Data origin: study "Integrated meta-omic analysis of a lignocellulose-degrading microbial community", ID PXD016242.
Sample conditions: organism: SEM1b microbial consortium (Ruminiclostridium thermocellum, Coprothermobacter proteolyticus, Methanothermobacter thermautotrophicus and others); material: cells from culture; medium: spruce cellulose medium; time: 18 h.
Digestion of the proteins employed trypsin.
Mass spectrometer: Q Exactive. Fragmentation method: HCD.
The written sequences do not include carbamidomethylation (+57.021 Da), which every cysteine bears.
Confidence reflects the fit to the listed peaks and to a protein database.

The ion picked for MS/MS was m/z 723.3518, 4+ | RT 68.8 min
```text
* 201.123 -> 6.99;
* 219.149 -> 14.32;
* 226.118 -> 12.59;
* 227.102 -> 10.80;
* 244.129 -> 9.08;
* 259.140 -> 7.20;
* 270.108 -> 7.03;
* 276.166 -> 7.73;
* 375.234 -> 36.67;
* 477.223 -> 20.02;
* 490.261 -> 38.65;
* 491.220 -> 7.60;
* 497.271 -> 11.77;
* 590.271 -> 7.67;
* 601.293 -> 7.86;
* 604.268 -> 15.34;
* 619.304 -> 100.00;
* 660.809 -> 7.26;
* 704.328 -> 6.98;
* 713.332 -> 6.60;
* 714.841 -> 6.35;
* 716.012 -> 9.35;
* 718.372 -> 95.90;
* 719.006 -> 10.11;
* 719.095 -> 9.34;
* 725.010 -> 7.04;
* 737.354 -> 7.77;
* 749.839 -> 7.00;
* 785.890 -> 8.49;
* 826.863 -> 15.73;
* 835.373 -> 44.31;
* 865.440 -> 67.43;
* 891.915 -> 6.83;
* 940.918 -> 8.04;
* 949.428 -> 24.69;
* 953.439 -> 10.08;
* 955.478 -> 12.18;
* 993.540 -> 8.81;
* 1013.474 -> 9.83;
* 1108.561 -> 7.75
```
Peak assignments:
276.166 → y(2) +TR
375.234 → y(3) +V
490.261 → y(4) +D
619.304 → y(5) +E
718.372 → y(6) +V
865.440 → y(7) +F
993.540 → y(8) +K
497.271 → y(8)(2+)
1108.561 → y(9) +D
785.890 → y(13)(2+)
955.478 → y(16)(2+) +PEL
1013.474 → b(18)(2+)
259.140 → y(2)-17
601.293 → y(5)-18
719.095 → p-17(4+)
201.123 → internal-LS
227.102 → internal-PE
244.129 → internal-DK
Leading candidate: GNGPDLIYLPELSFDIDKFVEDVTR with a calcium ion in place of two protons (+37.947 Da); the site is not settled
Conf.: tentative
Precursor neutral mass: 2889.378 Da